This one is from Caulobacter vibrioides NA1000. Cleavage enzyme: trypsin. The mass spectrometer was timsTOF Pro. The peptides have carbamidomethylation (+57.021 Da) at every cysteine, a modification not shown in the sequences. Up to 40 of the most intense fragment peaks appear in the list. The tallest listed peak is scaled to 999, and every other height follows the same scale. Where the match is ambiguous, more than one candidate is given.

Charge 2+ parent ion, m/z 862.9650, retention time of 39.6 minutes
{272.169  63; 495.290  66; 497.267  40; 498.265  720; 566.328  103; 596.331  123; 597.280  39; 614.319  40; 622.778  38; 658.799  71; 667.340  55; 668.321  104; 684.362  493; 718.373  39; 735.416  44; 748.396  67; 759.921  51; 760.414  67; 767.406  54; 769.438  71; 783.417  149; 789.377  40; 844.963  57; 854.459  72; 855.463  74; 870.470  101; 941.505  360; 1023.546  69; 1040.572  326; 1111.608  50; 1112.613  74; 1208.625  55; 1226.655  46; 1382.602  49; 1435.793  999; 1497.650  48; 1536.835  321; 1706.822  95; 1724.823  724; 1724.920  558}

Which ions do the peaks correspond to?
272.17 = y2, 495.29 = PLNAV internal, 498.27 = y4, 566.33 = PLNAVA internal, 597.28 = b6-NH3, 614.32 = b6, 667.34 = b7-H2O, 668.32 = b7-NH3, 684.36 = y6, 759.92 = y15-H2O^2, 760.41 = y15-NH3^2, 767.41 = b8-NH3, 854.46 = prec-NH3^2, 855.46 = b9, 870.47 = y8, 941.51 = y9, 1023.55 = b11-H2O, 1040.57 = y10, 1111.61 = y11, 1208.63 = y12-NH3, 1435.79 = y14, 1536.84 = y15, 1724.92 = prec

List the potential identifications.
STTPLNAVASVSVPEPR
Probability correct: 99%

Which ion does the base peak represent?
The m/z 1435.793 peak is y14, meaning the last 14 residues (PLNAVASVSVPEPR), charge 1+.

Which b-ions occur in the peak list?
b6 and b9.

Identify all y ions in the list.
y2, y4, y6, y8, y9, y10, y11, y14 and y15.

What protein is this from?
Ribosome-recycling factor (frr, B8GWS0), residues 50 to 66.